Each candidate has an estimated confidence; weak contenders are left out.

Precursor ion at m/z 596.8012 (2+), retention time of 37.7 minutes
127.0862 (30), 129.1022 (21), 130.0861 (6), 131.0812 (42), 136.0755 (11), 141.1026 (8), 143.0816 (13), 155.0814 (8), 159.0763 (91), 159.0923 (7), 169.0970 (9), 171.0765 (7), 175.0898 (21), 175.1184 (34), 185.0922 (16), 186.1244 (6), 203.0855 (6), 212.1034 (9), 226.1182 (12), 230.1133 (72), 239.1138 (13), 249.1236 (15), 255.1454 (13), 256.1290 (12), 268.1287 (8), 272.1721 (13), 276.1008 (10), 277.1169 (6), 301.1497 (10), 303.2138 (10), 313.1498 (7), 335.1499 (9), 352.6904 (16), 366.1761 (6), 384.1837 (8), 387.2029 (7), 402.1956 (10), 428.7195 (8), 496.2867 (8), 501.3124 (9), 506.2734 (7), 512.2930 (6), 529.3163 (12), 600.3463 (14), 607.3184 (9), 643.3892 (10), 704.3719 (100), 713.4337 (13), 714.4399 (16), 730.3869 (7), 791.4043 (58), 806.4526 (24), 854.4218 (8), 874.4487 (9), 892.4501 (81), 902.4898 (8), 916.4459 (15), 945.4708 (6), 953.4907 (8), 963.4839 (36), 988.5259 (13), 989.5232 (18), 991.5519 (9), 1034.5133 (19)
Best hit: SAAATSPTSFPR (0.99)
Mods: none | Molecular formula: C51H81N15O18 | Calculated mass: 1191.5884 Da | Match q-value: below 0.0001 | Organism: Cupriavidus metallidurans | Measured neutral mass: 1191.588 Da
Assignments:
131.0812,a2
143.0816,int AA
159.0763,b2
175.1184,y1
185.0922,int SP
212.1034,b3-H2O
230.1133,b3
255.1454,y2-NH3
272.1721,y2
301.1497,b4
352.6904,y6++
384.1837,b5-H2O
387.2029,y7-H2O++
402.1956,b5
506.2734,y4
607.3184,y5
704.3719,y6
791.4043,y7
874.4487,y8-H2O
892.4501,y8
945.4708,y9-H2O
963.4839,y9

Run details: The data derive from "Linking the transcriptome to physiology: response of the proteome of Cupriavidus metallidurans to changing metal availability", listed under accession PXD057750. The material is from Cupriavidus metallidurans CH34. Experimental condition: medium: Tris-buffered mineral salt medium with sodium gluconate. Protein cleavage by trypsin. Peptides were fragmented with HCD and the spectra were recorded on Orbitrap Exploris 480.